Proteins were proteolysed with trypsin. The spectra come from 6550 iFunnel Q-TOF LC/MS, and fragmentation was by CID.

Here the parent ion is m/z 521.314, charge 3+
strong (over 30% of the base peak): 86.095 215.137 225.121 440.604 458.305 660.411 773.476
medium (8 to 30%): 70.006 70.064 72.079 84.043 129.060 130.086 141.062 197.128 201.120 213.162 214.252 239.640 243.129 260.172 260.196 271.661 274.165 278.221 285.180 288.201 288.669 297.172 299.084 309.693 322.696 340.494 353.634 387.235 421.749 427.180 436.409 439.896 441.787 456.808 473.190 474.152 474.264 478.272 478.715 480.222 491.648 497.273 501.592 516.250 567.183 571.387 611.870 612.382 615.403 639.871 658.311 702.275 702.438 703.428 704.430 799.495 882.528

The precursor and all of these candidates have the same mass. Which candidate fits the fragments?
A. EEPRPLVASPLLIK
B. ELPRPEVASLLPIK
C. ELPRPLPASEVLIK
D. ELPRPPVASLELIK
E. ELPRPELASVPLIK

D

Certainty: confident
What each peak is: 215.137: a2, 86.095: imm(L/I), 660.411: y12++, 225.121: b2-H2O, 773.476: y7, 440.604: y12+++, 70.064: imm(P), 243.129: b2, 478.272: b4-H2O, 702.438: y6, 197.128: PV internal, 72.079: imm(V), 239.640: b4-H2O++, 387.235: y7++, 260.196: y2, 474.264: b9++, 421.749: b8-H2O++, 611.870: y11++, 84.043: imm(E-H2O), 130.086: y1-NH3, 615.403: y5, 201.120: SL internal, 297.172: b5++